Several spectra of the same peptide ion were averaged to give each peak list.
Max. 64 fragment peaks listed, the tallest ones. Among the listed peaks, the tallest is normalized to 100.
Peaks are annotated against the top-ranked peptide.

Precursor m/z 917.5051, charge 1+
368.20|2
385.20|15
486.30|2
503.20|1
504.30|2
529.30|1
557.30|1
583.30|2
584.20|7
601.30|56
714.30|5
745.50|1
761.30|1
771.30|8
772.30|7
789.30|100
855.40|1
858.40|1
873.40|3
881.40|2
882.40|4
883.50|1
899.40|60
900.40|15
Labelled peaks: [(385.20, "b3"), (486.30, "b4"), (601.30, "b5"), (714.30, "b6"), (771.30, "b7"), (899.40, "precursor-18")]
Proposed peptide: RIDTDLGK
How sure: 99%
Molecular formula: C38H68N12O14 | Calculated monoisotopic mass: 916.4978 Da | Taxon: Rattus norvegicus | Order taken from the database: R1-D3

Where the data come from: Sample source (organism): Rattus norvegicus. Which fragmentation method? CID. Fragments were measured at unit resolution, so match them within 0.5 m/z.